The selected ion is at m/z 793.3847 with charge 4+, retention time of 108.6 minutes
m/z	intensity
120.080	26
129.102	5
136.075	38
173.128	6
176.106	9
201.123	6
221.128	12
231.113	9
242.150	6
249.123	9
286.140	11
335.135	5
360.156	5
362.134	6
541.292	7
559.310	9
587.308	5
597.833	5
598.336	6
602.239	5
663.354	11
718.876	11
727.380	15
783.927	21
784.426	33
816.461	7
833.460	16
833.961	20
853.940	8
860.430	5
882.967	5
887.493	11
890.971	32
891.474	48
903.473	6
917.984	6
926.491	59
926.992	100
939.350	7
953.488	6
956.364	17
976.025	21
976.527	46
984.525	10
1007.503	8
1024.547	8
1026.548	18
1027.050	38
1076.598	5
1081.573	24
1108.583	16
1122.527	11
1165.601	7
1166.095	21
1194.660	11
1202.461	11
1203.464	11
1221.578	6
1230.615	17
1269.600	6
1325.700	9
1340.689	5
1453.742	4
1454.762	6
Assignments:
- 559.310: y5
- 816.461: y7
- 887.493: y8
- 1024.547: y9
- 1081.573: y10
- 541.292: y10++
- 1194.660: y11
- 597.833: y11++
- 1325.700: y12
- 663.354: y12++
- 727.380: y13++
- 783.927: y14++
- 833.460: y15++
- 890.971: y16++
- 926.491: y17++
- 976.025: y18++
- 1026.548: y19++
- 1165.601: y21++
- 249.123: b2
- 956.364: b8
- 129.102: y1-H2O
- 718.876: y13-NH3++
- 917.984: y17-NH3++
- 231.113: b2-H2O
- 360.156: b3-H2O
- 1202.461: b10-H2O
- 221.128: a2
- 173.128: internal-TV-CO
- 201.123: internal-TV
- 242.150: internal-LQ
- 286.140: internal-VAD
- 335.135: internal-NGY
- 120.080: imm F
- 136.075: imm Y
- 598.336: y11++ 13C
- 784.426: y14++ 13C
- 833.961: y15++ 13C
- 891.474: y16++ 13C
- 926.992: y17++ 13C
- 976.527: y18++ 13C
- 1027.050: y19++ 13C
- 1203.464: b10-H2O 13C
Match: FTENGYEDYTVADVLQMLGHATRPSIDK
Est. probability: 99%
PTMs: none | Theoretical neutral mass: 3169.5026 Da | Precursor mass error: +2.2 ppm | Share of listed intensity explained: 81% | Cleavages seen: 17 of 27 | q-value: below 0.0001 | Protein: Activating signal cointegrator 1 complex subunit 3 family 1 ASCC3L1, putative (TGME49_223390, S8G5E6) | Residues: 1734-1761 | Protein's organism: Toxoplasma gondii | Precursor neutral mass: 3169.510 Da

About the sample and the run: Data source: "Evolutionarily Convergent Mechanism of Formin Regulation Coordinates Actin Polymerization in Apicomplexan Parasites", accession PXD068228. Source species: Toxoplasma gondii ME49. Recorded for this sample: strain: ME49; extract: in-gel tryptic digest. Digested with trypsin. The spectra were recorded on Orbitrap Eclipse.